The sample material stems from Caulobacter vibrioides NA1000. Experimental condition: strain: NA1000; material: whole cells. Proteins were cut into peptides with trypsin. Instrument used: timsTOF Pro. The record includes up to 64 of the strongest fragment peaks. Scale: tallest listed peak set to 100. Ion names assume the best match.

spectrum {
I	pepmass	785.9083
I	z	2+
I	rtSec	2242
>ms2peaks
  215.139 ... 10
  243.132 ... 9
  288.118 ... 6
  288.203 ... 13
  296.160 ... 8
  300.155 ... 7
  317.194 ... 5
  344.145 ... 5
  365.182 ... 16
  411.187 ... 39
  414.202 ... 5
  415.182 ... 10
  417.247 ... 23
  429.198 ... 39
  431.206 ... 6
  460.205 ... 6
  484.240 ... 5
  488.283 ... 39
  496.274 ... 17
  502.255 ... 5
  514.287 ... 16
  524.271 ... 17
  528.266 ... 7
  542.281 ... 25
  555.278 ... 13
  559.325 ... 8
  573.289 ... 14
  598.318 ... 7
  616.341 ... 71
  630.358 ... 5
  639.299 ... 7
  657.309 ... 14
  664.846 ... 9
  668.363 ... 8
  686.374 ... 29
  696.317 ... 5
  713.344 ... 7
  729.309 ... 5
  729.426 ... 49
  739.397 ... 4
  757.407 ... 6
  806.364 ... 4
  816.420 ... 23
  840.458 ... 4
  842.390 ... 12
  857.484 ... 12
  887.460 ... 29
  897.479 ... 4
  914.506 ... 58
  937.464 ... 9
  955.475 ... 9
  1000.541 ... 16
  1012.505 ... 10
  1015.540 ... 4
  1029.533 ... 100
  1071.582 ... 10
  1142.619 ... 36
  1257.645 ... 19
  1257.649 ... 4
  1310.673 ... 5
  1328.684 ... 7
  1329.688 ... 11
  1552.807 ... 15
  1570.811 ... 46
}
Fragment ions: a2 = 215.14 | b2 = 243.13 | y2 = 288.20 | b3-18 = 296.16 | internal-LAD = 300.16 | internal-DID = 344.15 | b4-18 = 411.19 | internal-ADID = 415.18 | y3 = 417.25 | b4 = 429.20 | y4 = 488.28 | a5 = 514.29 | b5-18 = 524.27 | b5 = 542.28 | y5 = 616.34 | b6-18 = 639.30 | b6 = 657.31 | y12^2 = 664.85 | b7-18 = 696.32 | y6 = 729.43 | y7-17 = 840.46 | b8 = 842.39 | y7 = 857.48 | y8-17 = 897.48 | y8 = 914.51 | b9-18 = 937.46 | b9 = 955.48 | y9-17 = 1012.51 | y9 = 1029.53 | y10 = 1142.62 | y11 = 1257.65 | y12-18 = 1310.67 | y12 = 1328.68 | prec = 1570.81
Proposed sequence: ELADIDGQIQAEIR
Estimated probability: 99%
Molecular formula: C66H111N19O25 | Mass error: +1.4 ppm | Backbone bonds with an ion: 11 of 13 | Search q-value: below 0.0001 | From protein: non-specific protein-tyrosine kinase (CCNA_00163, A0A0H3C4L4) | Species: Caulobacter vibrioides